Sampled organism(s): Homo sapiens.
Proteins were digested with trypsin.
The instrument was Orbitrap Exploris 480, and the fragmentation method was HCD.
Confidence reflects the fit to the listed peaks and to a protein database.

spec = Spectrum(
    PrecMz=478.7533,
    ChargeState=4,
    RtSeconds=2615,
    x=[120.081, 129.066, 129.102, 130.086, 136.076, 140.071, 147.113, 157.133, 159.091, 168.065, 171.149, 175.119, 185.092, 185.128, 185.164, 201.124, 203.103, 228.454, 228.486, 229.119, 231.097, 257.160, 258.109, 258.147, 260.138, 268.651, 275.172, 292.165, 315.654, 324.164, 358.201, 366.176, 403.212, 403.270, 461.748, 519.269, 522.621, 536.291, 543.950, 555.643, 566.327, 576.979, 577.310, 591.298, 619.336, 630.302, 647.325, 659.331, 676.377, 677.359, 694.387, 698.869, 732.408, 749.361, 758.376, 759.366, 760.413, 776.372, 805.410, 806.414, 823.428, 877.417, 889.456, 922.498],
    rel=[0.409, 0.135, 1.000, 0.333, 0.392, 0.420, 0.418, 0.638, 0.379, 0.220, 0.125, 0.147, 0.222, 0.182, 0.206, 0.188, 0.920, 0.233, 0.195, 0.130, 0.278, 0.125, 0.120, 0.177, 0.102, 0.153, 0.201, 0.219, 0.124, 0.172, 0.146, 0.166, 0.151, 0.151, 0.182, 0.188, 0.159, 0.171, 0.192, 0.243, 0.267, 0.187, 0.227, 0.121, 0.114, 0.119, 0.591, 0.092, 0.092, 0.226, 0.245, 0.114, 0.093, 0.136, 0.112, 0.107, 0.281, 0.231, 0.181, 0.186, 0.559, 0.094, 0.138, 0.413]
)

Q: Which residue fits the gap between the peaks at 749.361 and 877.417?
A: The interval measures 128.056 and matches glutamine (Q), residue mass 128.059.

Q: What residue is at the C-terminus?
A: Lysine (K).

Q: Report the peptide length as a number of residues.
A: 15 amino acid residues.

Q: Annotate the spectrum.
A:
ion	m/z
imm. F	120.081
y1-H2O+	129.102
y1-NH3+	130.086
imm. Y	136.076
y1+	147.113
internal VE-CO	201.124
a2+	203.103
internal VE	229.119
b2+	231.097
y2-H2O+	257.160
internal EQ	258.109
y2-NH3+	258.147
y2+	275.172
internal YK	292.165
b6-H2O++	366.176
y6-H2O++	403.212
y3+	403.270
y7++	461.748
internal TRFN	519.269
y4+	566.327
y5-NH3+	677.359
y5+	694.387
b6+	749.361
y6-H2O+	805.410
y6-NH3+	806.414
y6+	823.428
b7+	877.417
y7+	922.498

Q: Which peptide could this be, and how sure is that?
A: TETRFNQLVEQYKQK
Probability: 0.99

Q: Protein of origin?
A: RNA-binding protein 28 (RBM28, Q9NW13), residues 726 to 740.